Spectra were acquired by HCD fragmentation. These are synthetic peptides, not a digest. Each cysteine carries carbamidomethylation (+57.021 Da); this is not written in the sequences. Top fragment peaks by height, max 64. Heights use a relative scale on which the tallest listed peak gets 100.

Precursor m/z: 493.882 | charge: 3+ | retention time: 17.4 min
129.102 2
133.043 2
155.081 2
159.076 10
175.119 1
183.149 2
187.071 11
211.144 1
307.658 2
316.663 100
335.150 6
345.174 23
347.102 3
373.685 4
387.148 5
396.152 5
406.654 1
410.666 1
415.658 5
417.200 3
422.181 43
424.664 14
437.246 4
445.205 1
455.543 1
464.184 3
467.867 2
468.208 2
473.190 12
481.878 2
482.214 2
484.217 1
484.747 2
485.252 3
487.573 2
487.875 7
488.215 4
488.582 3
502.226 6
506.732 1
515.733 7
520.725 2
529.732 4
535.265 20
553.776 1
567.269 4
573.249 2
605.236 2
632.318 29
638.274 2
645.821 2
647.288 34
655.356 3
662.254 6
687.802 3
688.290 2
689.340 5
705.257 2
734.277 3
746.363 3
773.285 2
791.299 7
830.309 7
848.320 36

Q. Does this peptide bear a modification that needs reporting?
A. Negative.

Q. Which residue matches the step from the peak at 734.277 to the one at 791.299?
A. The residue mass of glycine (G) is 57.021, which matches the gap of 57.022.

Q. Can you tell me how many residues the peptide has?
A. The peptide is 14 residues long.

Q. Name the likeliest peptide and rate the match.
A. DACKGDSGGPLSCR
Confidence in the match: 0.99

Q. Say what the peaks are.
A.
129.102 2 ?
133.043 2 imm(C(cam))
155.081 2 internal GP
159.076 10 a2
175.119 1 y1
183.149 2 internal PL-CO
187.071 11 b2
211.144 1 internal PL
307.658 2 y5-H2O 2+
316.663 100 y5 2+
335.150 6 y2
345.174 23 y6 2+
347.102 3 b3
373.685 4 y7 2+
387.148 5 b8-H2O 2+
396.152 5 b8 2+
406.654 1 ?
410.666 1 ?
415.658 5 b9-H2O 2+
417.200 3 y8 2+
422.181 43 y3
424.664 14 b9 2+
437.246 4 ?
445.205 1 ?
455.543 1 y13 3+
464.184 3 b10-H2O 2+
467.867 2 ?
468.208 2 ?
473.190 12 b10 2+
481.878 2 ?
482.214 2 ?
484.217 1 ?
484.747 2 ?
485.252 3 ?
487.573 2 ?
487.875 7 prec-H2O 3+
488.215 4 ?
488.582 3 ?
502.226 6 ?
506.732 1 ?
515.733 7 ?
520.725 2 b11-H2O 2+
529.732 4 b11 2+
535.265 20 y4
553.776 1 ?
567.269 4 y11 2+
573.249 2 b12 2+
605.236 2 ?
632.318 29 y5
638.274 2 ?
645.821 2 ?
647.288 34 y12 2+
655.356 3 ?
662.254 6 ?
687.802 3 ?
688.290 2 ?
689.340 5 y6
705.257 2 ?
734.277 3 b7
746.363 3 y7
773.285 2 b8-H2O
791.299 7 b8
830.309 7 b9-H2O
848.320 36 b9